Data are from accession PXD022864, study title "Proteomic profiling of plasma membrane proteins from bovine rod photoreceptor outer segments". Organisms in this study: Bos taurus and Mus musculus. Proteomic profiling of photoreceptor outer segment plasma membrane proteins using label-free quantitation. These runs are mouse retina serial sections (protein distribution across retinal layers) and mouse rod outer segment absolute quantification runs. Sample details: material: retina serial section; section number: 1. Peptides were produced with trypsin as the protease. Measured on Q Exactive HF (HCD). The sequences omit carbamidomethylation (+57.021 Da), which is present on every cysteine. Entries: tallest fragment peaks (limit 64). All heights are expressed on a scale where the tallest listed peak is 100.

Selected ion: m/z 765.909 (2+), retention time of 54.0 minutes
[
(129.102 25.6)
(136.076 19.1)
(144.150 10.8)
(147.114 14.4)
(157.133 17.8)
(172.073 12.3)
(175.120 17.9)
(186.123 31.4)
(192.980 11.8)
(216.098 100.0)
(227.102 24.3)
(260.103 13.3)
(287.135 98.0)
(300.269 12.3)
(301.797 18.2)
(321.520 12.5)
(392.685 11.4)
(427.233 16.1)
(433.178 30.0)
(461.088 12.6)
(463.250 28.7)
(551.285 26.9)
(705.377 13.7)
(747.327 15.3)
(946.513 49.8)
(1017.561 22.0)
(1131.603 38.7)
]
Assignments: y1 at 147.114; y4 at 463.250; y6 at 705.377; y9 at 946.513; y10 at 1017.561; y11 at 1131.603; b2 at 216.098; b3 at 287.135; y1-H2O at 129.102; internal QAIN at 427.233
Leading candidate: SQAINAGAIEITSQK [0.99]
Elemental formula: C64H111N19O24 | Theoretical neutral mass: 1529.8049 Da | Intensity explained: 58% | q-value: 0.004 | From protein: Oxygen-regulated protein 1 (Rp1, P56716) | Precursor neutral mass: 1529.803 Da | Order not fixed by the main ion series: S1-Q2, G7-I9, E10-I11, T12-Q14